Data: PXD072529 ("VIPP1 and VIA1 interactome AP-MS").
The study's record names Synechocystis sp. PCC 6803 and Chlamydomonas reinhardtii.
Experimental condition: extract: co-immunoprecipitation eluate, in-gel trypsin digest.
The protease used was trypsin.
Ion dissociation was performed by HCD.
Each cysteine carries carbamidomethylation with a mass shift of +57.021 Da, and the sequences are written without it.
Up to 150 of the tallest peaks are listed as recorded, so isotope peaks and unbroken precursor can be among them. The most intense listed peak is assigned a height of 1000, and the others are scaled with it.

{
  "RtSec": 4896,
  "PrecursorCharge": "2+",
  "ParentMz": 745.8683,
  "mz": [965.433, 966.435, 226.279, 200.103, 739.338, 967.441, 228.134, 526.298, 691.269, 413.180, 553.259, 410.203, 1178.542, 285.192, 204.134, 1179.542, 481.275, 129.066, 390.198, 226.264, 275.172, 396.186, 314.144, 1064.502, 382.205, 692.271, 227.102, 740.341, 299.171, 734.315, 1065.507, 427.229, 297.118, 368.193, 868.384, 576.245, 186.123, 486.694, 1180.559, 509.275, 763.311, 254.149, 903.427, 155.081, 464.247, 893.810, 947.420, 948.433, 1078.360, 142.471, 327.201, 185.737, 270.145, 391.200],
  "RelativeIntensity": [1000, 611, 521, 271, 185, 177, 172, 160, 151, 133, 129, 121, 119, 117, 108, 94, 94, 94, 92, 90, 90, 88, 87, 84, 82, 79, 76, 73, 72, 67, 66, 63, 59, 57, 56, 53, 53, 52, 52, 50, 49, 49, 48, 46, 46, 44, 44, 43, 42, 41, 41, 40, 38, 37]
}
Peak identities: y2 +GK = 204.13 | y3 +A = 275.17 | y4 +D = 390.20 | y5 +Y = 553.26 | y6 +W = 739.34 | y7 +E = 868.38 | y8 +P = 965.43 | y9 +V = 1064.50 | y10 +N = 1178.54 | b2 +AG = 129.07 | b3 +A = 200.10 | b5 +LN = 427.23 | b6 +V = 526.30 | y2-H2O = 186.12 | y8-H2O = 947.42 | b5-NH3 = 410.20 | b6-NH3 = 509.28 | internal PE = 227.10 | internal LN = 228.13 | internal ALN = 299.17 | internal LNV = 327.20 | internal PEW = 413.18 | internal PEWY = 576.25 | internal PEWYD = 691.27 | y4+i = 391.20 | internal PEWYD+i = 692.27 | y6+i = 740.34 | y8+i = 966.44 | y8+2i = 967.44 | y9+i = 1065.51 | y10+i = 1179.54
Hits: {"AGALNVPEWYDAGK": "99%"}
Modified residues: none
Formula: C68H99N17O21
Mass error: +1.3 ppm
Matched intensity: 71%
Cleavages seen: 11 of 13
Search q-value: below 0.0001
Source protein: Chlorophyll a-b binding protein, chloroplastic (LhcI-4, Q75VY7)
Protein's organism: Chlamydomonas reinhardtii
Precursor neutral mass: 1489.722 Da
Order not shown by the fragments: A1-G2, G13-K14